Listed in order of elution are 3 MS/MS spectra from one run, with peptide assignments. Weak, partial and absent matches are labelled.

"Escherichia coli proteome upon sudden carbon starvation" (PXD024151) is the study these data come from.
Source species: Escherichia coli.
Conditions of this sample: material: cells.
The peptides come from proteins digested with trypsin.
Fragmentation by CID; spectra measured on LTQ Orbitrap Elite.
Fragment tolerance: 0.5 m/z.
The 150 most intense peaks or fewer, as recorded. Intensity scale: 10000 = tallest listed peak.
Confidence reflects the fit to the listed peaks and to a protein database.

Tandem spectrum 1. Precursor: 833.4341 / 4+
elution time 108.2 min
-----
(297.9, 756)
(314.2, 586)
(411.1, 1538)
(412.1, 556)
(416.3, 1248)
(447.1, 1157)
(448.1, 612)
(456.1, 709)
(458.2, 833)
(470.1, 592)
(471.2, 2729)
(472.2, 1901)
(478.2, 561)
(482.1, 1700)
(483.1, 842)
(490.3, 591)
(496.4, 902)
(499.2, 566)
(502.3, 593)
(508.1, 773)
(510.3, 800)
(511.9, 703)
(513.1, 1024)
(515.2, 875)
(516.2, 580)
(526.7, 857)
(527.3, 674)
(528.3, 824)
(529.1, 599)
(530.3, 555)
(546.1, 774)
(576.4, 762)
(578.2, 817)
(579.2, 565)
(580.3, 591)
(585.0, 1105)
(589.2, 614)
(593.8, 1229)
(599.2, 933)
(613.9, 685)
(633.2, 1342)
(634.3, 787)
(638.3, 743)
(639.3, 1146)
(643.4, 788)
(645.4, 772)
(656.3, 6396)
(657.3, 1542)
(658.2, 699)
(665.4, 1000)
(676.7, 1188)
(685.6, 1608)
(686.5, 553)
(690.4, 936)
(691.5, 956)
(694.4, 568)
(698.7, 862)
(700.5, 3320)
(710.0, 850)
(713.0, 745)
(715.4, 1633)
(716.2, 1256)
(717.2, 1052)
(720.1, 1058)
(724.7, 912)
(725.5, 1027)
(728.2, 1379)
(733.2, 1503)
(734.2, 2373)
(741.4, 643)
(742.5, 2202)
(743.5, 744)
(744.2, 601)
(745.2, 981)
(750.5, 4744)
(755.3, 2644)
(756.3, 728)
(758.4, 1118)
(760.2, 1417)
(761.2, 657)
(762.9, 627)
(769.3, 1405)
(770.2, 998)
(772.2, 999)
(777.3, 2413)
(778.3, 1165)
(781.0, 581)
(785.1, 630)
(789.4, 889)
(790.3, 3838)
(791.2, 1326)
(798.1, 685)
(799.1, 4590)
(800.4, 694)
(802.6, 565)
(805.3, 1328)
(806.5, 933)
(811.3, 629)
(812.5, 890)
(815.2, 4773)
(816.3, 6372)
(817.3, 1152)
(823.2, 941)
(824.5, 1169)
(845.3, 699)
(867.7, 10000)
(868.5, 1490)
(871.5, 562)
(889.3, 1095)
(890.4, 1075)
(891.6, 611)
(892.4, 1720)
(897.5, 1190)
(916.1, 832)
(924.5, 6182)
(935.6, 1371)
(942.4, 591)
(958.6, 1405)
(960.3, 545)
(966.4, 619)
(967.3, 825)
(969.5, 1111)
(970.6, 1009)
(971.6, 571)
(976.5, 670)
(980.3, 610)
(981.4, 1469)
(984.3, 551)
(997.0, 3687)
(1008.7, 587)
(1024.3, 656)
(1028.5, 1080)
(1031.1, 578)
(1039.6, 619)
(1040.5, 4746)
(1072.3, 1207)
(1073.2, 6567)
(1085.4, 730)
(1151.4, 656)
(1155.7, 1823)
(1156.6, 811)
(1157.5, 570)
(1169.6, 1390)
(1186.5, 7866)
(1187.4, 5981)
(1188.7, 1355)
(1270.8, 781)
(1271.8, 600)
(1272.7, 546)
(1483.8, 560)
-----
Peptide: VLENAEGDRTTPSIIAYTQDGETLVGQPAKR at M+1 - more likely than not, 75% / VLENAEGDRTTPSIIAYTQ[Deamidated]DGETLVGQPAKR - less likely, 10%
The extra dalton could be deamidation or an isotope peak.
Peak assignments for the leading candidate:
ion	m/z
y4	471.2
y5	599.2
y7	755.3
y8	868.5
y9	969.5
y11	1155.7
y14^2+	750.5
y16^2+	867.7
y28^3+	997.0
b4	456.1
b5	527.3
b9	984.3
b10	1085.4
b11	1186.5
b11^2+	593.8
b14	1483.8
b14^2+	742.5
b15^2+	799.1
b17^2+	916.1
a3	314.2
y6-NH3 or b6-NH3	639.3
y6 or b6	656.3
b15-H2O^2+ or b15-NH3^2+	790.3
y7 M+1	756.3
y11 M+1	1156.6
b11 M+1	1187.4

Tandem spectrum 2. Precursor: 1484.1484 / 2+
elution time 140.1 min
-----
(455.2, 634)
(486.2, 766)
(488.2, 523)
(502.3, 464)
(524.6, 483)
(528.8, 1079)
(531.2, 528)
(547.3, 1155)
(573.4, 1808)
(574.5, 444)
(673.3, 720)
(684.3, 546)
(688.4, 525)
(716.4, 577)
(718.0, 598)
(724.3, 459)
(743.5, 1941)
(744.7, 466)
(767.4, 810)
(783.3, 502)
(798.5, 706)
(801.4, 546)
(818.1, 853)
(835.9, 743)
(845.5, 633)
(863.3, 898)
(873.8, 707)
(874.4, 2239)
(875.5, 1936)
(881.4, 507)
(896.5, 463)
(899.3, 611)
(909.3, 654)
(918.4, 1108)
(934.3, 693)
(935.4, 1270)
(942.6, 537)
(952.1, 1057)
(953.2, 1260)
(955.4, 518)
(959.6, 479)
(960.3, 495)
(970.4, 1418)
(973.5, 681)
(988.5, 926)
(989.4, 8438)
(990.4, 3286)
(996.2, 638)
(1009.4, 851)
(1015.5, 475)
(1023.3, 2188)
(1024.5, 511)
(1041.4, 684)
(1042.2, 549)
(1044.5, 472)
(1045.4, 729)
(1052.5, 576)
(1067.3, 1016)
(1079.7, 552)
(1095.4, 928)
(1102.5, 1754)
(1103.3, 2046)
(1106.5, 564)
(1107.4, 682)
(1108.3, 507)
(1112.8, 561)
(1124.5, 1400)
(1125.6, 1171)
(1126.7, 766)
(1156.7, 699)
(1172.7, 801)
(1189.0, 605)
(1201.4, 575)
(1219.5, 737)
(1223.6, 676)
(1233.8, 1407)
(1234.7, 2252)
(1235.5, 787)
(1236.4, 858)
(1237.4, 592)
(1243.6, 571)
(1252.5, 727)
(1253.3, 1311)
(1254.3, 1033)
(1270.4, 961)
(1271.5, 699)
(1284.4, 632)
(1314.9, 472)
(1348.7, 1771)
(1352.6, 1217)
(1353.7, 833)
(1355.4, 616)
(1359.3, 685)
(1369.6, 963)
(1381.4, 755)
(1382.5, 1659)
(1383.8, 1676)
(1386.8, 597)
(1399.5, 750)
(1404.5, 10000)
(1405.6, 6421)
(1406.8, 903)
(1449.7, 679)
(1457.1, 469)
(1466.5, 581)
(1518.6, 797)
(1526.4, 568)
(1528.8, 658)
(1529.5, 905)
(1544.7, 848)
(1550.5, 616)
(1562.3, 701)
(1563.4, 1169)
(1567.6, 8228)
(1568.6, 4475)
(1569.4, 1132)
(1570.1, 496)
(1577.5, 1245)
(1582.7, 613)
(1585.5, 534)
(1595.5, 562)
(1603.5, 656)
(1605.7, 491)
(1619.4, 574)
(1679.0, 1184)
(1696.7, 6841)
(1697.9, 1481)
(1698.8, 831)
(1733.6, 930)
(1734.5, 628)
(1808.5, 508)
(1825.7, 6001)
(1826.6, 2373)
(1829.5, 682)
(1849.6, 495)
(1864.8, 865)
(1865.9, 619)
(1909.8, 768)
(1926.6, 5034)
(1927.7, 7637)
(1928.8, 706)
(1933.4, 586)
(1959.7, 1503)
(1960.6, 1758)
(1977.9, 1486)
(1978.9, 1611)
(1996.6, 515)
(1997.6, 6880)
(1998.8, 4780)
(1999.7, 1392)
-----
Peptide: GGDGNYGYNAATEEYGN[Deamidated]MIDMGILDPTK - less likely, 30% / GGDGN[Deamidated]YGYNAATEEYGNMIDMGILDPTK - less likely, 30% / GGDGNYGYN[Deamidated]AATEEYGNMIDMGILDPTK - less likely, 10%
The site of the modification is ambiguous.
Peak assignments for the leading candidate:
ion	m/z
y5	573.4
y7	743.5
y8	874.4
y9	989.4
y10	1102.5
y12	1348.7
y17	1927.7
y18	1998.8
y25^2+	1369.6
b13	1270.4
b14	1399.5
y17-H2O	1909.8
b6-NH3	547.3
b10-NH3	952.1
b11-NH3	1023.3
b12-NH3	1124.5
b13-H2O	1252.5
b13-NH3	1253.3
b14-H2O	1381.4
b14-NH3	1382.5
b15-H2O	1544.7
y5 M+1	574.5
y7 M+1	744.7
y9 M+1	990.4
b11-NH3 M+1	1024.5
b12-NH3 M+1	1125.6
b13-NH3 M+1	1254.3
b13 M+1	1271.5
y17 M+1	1928.8
y18 M+1	1999.7

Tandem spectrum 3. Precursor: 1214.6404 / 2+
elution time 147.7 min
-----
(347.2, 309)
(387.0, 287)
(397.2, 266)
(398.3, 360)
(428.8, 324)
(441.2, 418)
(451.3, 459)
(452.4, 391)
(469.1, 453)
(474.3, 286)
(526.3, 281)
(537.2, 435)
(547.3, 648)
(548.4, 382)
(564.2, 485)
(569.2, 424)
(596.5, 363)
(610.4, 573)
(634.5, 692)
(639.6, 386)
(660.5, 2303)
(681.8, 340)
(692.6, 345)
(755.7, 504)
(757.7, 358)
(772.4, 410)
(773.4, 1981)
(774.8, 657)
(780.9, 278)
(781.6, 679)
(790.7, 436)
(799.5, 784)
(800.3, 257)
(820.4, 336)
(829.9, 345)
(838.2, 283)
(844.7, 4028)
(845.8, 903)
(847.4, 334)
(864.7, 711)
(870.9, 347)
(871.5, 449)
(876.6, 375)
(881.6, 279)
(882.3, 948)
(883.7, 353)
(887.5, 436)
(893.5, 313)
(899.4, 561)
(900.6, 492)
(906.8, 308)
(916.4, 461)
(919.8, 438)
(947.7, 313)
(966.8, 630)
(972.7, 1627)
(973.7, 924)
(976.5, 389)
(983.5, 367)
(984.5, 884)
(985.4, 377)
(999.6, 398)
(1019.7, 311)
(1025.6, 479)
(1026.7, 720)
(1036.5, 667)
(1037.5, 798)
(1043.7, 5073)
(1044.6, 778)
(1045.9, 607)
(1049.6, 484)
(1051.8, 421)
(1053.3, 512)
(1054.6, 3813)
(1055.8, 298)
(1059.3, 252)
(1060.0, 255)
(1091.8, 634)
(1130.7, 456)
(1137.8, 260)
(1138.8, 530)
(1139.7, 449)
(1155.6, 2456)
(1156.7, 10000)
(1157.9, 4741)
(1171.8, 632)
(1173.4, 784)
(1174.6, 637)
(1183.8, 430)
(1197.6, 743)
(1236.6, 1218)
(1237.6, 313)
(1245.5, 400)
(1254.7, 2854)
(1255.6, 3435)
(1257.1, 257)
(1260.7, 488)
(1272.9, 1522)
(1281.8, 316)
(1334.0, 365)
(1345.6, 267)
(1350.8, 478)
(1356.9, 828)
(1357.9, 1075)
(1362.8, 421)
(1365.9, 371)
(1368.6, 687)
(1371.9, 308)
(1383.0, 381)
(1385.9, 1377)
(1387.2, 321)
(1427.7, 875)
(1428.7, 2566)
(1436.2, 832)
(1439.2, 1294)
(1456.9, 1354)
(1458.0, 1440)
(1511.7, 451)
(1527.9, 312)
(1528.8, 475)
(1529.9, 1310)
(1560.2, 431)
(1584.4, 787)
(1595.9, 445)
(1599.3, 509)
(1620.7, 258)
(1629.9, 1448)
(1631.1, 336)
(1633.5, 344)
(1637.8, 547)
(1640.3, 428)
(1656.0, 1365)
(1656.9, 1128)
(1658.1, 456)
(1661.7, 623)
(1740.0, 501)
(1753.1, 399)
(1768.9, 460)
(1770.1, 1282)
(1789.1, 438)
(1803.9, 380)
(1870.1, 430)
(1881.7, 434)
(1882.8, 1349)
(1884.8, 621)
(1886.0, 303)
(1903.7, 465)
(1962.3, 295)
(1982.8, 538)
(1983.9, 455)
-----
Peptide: [Delta:H(2)C(2)]-ANDAAGDGTTTATVLAQAIITEGLK - more likely than not, 80%
Peak assignments:
ion	m/z
y5	547.3
y6	660.5
y7	773.4
y8	844.7
y9	972.7
y10	1043.7
y11	1156.7
y12	1255.6
y13	1356.9
y14	1427.7
y16	1629.9
b4	398.3
b6	526.3
b9	799.5
b14	1272.9
b15	1385.9
b16	1456.9
b18	1656.0
b19	1768.9
y10-NH3	1026.7
y11-H2O	1138.8
y18-H2O	1770.1
b5-H2O	451.3
b10-H2O	882.3
b11-H2O	983.5
b11-NH3	984.5
b12-H2O	1054.6
b13-H2O	1155.6
b14-H2O	1254.7
b15-NH3	1368.6
b18-H2O	1637.8
a5	441.2
a16	1428.7
y8 M+1	845.8
y9 M+1	973.7
b11-NH3 M+1	985.4
y11 M+1	1157.9
b16 M+1	1458.0
y16 M+1	1631.1
b18 M+1	1656.9